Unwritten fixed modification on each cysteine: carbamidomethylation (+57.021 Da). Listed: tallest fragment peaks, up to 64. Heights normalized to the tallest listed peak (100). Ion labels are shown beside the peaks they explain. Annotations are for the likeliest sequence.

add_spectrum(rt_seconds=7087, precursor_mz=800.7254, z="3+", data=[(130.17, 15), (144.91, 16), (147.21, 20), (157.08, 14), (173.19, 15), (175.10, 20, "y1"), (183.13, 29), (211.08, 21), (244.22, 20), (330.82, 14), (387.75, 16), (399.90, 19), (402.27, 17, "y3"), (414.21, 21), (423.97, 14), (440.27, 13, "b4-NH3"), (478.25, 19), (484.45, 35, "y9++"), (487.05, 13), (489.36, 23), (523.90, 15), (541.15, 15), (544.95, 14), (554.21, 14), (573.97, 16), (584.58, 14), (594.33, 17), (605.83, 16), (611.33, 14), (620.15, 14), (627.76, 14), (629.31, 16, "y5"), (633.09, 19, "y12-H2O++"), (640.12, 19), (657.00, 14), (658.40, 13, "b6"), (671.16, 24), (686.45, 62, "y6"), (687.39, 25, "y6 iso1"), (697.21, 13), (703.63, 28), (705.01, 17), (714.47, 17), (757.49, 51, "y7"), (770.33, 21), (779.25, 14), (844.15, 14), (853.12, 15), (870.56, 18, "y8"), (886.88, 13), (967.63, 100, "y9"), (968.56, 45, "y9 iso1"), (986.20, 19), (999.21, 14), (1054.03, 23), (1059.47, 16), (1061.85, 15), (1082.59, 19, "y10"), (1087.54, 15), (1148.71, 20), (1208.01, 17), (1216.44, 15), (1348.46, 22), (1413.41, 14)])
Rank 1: LNDNSNNSGSDTVDPLAGLNNLR
Conf.: fairly high, 90%
Modifications: none
Formula: C96H158N32O40
Monoisotopic mass: 2399.1313 Da
Precursor error: +9.6 ppm
Backbone bonds with an ion: 9 of 22
Protein match: Protein PSP1 (PSP1, P50896)
Protein positions: 42-64
Order taken from the database: L1-N6, N7-V13, L19-N20, N21-L22

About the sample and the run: In terms of species, the sample is from Saccharomyces cerevisiae. The proteins were cleaved with trypsin. The instrument used was Orbitrap Fusion Lumos. Low-resolution MS/MS; allow 0.5 m/z on fragment masses.